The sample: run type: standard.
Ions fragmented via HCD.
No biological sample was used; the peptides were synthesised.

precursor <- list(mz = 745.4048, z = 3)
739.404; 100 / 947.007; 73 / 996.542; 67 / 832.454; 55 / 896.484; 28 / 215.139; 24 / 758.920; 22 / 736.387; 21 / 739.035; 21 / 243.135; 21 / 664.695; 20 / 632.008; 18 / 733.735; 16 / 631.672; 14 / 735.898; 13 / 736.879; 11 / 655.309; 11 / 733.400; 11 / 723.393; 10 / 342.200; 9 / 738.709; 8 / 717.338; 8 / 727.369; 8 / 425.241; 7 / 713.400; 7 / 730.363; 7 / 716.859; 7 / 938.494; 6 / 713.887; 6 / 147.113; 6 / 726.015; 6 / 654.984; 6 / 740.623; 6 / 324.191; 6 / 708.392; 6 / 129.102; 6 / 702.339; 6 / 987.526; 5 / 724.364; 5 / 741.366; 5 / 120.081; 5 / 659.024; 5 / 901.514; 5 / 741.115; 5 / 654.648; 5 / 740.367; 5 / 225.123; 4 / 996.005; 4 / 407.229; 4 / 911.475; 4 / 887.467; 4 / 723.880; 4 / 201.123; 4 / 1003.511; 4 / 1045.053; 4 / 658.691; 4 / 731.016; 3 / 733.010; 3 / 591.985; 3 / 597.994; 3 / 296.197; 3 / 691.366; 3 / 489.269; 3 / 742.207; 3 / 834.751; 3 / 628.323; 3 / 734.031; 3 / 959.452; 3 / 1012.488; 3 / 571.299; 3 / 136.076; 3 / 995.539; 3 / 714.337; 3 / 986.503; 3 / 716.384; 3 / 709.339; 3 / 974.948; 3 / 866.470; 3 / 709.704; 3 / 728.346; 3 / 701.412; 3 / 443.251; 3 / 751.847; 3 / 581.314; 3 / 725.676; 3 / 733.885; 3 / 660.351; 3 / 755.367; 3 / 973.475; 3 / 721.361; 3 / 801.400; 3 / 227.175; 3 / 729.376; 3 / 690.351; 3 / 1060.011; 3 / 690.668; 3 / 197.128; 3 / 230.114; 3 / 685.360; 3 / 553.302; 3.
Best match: EIVTQFTTQFLKLHC(cam)LQK (prob. 90%)
Modifications: carbamidomethylation on C15; Chemical formula: C102H164N26O28S; Theoretical neutral mass: 2233.1929 Da; Precursor mass error: -0.2 ppm; Matched intensity: 57%; Observed mass: 2233.193 Da
Matched peaks: p-H2O+++ 739.404, y15++ 947.007, y16++ 996.542, y13++ 832.454, y14++ 896.484, a2+ 215.139, y12++ 758.920, b2+ 243.135, y16+++ 664.695, y15+++ isotope 632.008, y15+++ 631.672, b3+ 342.200, b4-H2O+ 425.241, y15-NH3++ 938.494, y1+ 147.113, b3-H2O+ 324.191, y11++ 708.392, y1-H2O+ 129.102, imm(F) 120.081, b2-H2O+ 225.123, int(VT) 201.123, b4+ 443.251, int(TQ) 230.114, b5-H2O+ 553.302